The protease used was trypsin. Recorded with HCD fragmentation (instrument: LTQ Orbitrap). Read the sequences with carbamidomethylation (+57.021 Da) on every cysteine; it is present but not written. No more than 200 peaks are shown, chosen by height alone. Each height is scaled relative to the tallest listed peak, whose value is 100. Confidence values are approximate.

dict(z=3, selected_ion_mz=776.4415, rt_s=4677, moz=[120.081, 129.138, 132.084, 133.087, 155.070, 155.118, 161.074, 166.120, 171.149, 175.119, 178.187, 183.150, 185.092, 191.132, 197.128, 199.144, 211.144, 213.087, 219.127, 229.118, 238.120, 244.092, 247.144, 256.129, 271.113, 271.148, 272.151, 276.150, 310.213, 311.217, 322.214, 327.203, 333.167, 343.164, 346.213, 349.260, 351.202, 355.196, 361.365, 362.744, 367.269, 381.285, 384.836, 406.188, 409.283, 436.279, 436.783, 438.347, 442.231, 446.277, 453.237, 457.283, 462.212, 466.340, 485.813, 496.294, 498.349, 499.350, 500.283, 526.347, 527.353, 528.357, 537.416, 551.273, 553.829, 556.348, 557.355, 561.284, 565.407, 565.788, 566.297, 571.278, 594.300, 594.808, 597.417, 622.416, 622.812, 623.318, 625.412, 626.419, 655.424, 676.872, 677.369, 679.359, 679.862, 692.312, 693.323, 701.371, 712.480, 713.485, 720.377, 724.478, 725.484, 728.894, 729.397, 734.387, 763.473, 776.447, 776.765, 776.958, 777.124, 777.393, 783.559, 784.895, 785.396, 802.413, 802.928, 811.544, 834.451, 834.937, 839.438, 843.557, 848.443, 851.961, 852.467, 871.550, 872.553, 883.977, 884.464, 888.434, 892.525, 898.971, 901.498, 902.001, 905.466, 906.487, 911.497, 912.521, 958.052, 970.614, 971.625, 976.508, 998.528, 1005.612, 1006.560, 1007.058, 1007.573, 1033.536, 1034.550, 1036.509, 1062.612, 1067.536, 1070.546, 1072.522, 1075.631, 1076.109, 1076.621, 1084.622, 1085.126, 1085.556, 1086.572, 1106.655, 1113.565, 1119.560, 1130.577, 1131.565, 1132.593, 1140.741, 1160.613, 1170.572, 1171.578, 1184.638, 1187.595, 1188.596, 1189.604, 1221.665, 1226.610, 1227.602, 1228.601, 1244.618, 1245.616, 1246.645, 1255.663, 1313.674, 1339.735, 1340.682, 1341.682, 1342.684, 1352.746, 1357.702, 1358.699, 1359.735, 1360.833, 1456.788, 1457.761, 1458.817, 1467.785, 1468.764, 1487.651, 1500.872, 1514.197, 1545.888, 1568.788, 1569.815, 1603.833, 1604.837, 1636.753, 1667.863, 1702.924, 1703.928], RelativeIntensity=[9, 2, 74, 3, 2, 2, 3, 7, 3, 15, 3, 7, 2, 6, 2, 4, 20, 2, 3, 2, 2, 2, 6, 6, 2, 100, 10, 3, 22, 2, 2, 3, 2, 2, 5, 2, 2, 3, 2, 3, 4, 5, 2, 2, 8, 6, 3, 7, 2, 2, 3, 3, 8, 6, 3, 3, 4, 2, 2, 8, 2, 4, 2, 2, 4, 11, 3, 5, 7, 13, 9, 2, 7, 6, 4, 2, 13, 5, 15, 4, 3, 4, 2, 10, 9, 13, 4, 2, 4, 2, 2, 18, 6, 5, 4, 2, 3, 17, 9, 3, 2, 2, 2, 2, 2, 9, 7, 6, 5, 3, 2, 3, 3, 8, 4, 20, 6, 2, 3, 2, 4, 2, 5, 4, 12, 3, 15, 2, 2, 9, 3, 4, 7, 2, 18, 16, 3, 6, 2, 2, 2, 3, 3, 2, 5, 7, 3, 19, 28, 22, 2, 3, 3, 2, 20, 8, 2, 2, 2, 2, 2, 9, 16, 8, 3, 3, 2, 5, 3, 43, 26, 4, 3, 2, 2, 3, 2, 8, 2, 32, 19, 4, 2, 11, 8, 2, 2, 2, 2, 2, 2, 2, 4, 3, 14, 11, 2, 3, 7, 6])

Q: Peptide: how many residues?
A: It contains 22 residues.

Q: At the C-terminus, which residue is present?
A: R = arginine.

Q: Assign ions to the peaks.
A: 175.12 y_1, 406.19 y_3, 692.31 y_6, 848.44 y_7, 905.47 y_8, 453.24 y_8^2, 976.51 y_9, 1033.54 y_10, 1130.58 y_11, 565.79 y_11^2, 1187.60 y_12, 594.30 y_12^2, 1244.62 y_13, 622.81 y_13^2, 1357.70 y_14, 679.36 y_14^2, 1456.79 y_15, 728.89 y_15^2, 1603.83 y_16, 802.41 y_16^2, 1702.92 y_17, 851.96 y_17^2, 901.50 y_18^2, 958.05 y_19^2, 1006.56 y_20^2, 1084.62 y_21^2, 526.35 b_4, 625.41 b_5, 724.48 b_6, 362.74 b_6^2, 871.55 b_7, 436.28 b_7^2, 970.61 b_8, 485.81 b_8^2, 1140.74 b_10, 888.43 y_8-NH3, 1113.57 y_11-NH3, 1170.57 y_12-NH3, 1226.61 y_13-H2O, 1227.60 y_13-NH3, 1340.68 y_14-NH3, 720.38 y_15-NH3^2, 1075.63 y_21-H2O^2, 1076.11 y_21-NH3^2, 132.08 a_1, 498.35 a_4, 597.42 a_5, 843.56 a_7, 776.45 prec^3, 171.15 int VV-CO, 183.15 int PL-CO, 199.14 int VV, 211.14 int PL, 247.14 int VF, 310.21 int PLV, 327.20 int VLGG, 346.21 int VVF, 367.27 int K(me2)PL, 409.28 int PLVV, 466.34 int K(me2)PLV, 556.35 int PLVVF, 655.42 int PLVVFV, 120.08 imm F, 133.09 a_1 13C, 311.22 int PLV 13C, 436.78 b_7^2 13C, 499.35 a_4 13C, 527.35 b_4 13C, 557.36 int PLVVF 13C, 623.32 y_13^2 13C, 626.42 b_5 13C, 679.86 y_14^2 13C, 725.48 b_6 13C, 729.40 y_15^2 13C, 852.47 y_17^2 13C, 872.55 b_7 13C, 902.00 y_18^2 13C, 971.63 b_8 13C, 1007.06 y_20^2 13C, 1085.13 y_21^2 13C, 1171.58 y_12-NH3 13C, 1188.60 y_12 13C, 1189.60 y_12 13C2, 1228.60 y_13-NH3 13C, 1245.62 y_13 13C, 1341.68 y_14-NH3 13C, 1358.70 y_14 13C, 1604.84 y_16 13C, 1703.93 y_17 13C

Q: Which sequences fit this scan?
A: (me2)-MK(me2)PLVVFVLGGPGAGK(me2)GTQCAR
Match confidence: strong
Not ruled out: nothing close